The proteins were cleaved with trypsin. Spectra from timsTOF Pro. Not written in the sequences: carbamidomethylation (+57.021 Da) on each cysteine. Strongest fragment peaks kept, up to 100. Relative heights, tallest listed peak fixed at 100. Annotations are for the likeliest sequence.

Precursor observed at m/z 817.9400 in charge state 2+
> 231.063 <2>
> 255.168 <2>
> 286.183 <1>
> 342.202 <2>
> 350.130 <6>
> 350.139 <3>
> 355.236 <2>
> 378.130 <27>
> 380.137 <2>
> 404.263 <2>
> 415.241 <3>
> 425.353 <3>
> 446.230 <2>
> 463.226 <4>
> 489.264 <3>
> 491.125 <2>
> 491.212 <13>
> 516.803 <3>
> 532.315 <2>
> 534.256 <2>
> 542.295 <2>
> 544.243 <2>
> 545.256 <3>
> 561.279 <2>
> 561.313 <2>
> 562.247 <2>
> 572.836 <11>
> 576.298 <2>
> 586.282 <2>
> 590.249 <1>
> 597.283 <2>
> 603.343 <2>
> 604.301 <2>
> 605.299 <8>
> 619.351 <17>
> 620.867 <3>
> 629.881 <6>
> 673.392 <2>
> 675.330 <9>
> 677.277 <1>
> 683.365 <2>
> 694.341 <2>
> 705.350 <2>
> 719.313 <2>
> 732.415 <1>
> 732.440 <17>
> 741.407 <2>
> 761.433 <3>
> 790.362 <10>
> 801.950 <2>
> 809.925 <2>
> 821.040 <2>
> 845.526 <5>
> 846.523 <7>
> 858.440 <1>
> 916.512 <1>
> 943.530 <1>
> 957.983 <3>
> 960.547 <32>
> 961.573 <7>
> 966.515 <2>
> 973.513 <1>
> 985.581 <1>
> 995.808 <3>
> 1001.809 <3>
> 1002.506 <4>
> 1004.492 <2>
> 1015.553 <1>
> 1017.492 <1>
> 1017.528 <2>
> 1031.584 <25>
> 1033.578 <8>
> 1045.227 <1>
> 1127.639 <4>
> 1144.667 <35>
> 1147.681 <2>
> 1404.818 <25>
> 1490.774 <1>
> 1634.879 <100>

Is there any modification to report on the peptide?
None to report.

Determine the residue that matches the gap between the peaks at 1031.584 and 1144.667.
The distance between the peaks is 113.083, which fits the residue mass of leucine or isoleucine (L/I), 113.084.

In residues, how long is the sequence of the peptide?
Length: 14 residues.

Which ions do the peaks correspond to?
y(3) +TKR	404.263
y(5) +NT	619.351
y(6) +L	732.440
y(7) +I	845.526
y(8) +D	960.547
y(9) +A	1031.584
y(10) +L	1144.667
y(10)^2+	572.836
y(12) +FL	1404.818
b(2) +DD	231.063
b(3) +F	378.130
b(4) +L	491.212
b(5) +L	604.301
b(6) +A	675.330
b(7) +D	790.362
y(2)-NH3	286.183
y(8)-NH3	943.530
y(10)-NH3	1127.639
y(11)-NH3^2+	620.867
b(5)-H2O	586.282
a(3)	350.130
precursor	1634.879
int DIL	342.202

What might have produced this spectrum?
DDFLLADILNTTKR (99%)

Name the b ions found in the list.
b2, b3, b4, b5, b6 and b7.

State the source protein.
Magnesium transport protein CorA (corA, A0A1M5M5I4), residues 84 to 97.